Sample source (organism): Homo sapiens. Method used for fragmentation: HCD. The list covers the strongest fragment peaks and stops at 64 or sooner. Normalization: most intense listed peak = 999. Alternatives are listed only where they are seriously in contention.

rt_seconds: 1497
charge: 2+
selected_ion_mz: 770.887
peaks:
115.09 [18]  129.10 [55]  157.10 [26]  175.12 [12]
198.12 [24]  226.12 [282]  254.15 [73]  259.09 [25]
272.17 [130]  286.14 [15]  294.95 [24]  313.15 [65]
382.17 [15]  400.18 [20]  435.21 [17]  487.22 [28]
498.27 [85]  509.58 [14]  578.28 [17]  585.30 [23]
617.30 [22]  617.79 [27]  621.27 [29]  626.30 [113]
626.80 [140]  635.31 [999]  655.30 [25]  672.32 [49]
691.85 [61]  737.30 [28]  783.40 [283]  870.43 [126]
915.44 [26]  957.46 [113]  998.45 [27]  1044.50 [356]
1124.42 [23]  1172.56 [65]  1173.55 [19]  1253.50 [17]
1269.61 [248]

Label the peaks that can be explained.
* 175.12 = y1 +R
* 272.17 = y2 +P
* 498.27 = y4 +PE
* 585.30 = y5 +S
* 783.40 = y7 +PT
* 870.43 = y8 +S
* 957.46 = y9 +S
* 1044.50 = y10 +S
* 1172.56 = y11 +Q
* 635.31 = y12++ +P
* 691.85 = y13++ +I
* 1269.61 = b13
* 626.30 = y12-H2O++
* 626.80 = y12-NH3++
* 254.15 = b3-H2O
* 198.12 = internal PQ-CO
* 226.12 = internal PQ
* 286.14 = internal SPT
* 313.15 = internal PQS
* 400.18 = internal PQSS
* 487.22 = internal PQSSS

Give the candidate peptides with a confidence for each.
ASIPQSSSPTSPEPR
Posterior probability: 0.99

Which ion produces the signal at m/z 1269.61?
What appears at m/z 1269.61 is b13, namely the first 13 residues (ASIPQSSSPTSPE), charge 1+.